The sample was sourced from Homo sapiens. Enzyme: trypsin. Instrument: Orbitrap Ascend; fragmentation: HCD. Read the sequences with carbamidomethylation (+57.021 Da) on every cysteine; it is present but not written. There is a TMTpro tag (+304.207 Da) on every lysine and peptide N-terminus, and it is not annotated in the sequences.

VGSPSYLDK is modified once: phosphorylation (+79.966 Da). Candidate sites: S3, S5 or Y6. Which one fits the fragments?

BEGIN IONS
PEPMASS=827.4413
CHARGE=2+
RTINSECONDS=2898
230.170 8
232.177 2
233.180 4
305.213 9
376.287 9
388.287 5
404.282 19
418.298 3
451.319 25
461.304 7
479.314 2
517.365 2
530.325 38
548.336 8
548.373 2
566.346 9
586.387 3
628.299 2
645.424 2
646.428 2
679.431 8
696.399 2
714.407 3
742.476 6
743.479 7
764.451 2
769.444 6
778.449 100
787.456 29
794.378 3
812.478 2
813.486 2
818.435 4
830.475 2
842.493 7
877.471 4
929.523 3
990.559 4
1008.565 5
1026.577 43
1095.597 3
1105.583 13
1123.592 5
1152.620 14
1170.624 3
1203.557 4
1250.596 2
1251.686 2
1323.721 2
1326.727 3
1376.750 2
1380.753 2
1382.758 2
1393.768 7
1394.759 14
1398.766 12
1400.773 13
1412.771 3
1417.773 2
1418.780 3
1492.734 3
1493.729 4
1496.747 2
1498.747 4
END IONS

Modified at S3: VGS[+79.9663]PSYLDK. The evidence from b3 at 628.299, y5 at 929.523 and y6 at 1026.577 fits S3 and not S5. On the basis of y4 at 842.493, y5 at 929.523 and y6 at 1026.577, the site that fits is S3, not Y6.

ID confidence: 0.99
Labelled peaks: y1 (451.32); y2 (566.35); y3 (679.43); y4 (842.49); y5 (929.52); y6 (1026.58); y8 (1250.60); b1 (404.28); b2 (461.30); b3 (628.30); b8 (1203.56); y2-18 (548.34); y6-18 (1008.57); y7-98 (1095.60); y8-98 (1152.62); b3-98 (530.33); b5-98 (714.41); b5-18 (794.38); b6-98 (877.47); b7-98 (990.56); b8-98 (1105.58); a1 (376.29); precursor-98^2+ (778.45); precursor-18^2+ (818.44); tag ion (305.21)